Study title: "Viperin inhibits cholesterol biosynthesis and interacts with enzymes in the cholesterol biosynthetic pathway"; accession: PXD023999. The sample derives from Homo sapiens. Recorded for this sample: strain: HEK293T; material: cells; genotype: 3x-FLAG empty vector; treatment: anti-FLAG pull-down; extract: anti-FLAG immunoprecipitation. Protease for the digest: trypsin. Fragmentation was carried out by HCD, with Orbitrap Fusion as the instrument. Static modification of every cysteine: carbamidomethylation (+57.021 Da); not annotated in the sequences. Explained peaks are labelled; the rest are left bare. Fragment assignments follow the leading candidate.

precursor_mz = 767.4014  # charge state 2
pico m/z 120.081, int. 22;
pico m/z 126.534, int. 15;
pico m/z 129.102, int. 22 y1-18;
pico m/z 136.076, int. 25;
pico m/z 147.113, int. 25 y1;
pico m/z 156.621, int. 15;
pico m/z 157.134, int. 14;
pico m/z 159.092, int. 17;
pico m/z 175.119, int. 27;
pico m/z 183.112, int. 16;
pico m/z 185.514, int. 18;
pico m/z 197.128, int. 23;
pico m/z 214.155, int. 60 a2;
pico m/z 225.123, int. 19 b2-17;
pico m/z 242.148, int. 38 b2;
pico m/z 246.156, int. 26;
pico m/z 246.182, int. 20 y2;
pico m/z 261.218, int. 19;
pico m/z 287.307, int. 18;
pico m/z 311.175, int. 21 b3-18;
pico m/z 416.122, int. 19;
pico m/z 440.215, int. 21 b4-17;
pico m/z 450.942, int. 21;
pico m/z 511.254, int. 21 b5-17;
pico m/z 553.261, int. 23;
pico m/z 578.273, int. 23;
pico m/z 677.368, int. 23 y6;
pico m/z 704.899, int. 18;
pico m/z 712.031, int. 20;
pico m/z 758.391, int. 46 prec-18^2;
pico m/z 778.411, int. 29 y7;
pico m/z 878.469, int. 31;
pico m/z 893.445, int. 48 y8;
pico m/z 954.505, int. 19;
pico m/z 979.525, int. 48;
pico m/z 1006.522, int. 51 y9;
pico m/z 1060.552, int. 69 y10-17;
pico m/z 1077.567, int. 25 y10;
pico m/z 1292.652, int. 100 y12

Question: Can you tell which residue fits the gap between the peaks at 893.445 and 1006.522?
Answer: The gap amounts to 113.077; the matching residue is leucine or isoleucine (L/I) at residue mass 113.084.

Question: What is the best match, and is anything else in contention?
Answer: QLSQALDTSNVMVK
Assignment confidence: 99%

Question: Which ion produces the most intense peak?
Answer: mz=1292.652; ion=y12; description=the last 12 residues (SQALDTSNVMVK), charge 1+

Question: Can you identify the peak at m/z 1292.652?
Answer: The peak at m/z 1292.652 belongs to y12, i.e. the last 12 residues (SQALDTSNVMVK), charge 1+.

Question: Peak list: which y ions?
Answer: y1, y2, y6, y7, y8, y9, y10 and y12.

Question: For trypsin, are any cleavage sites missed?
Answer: Zero.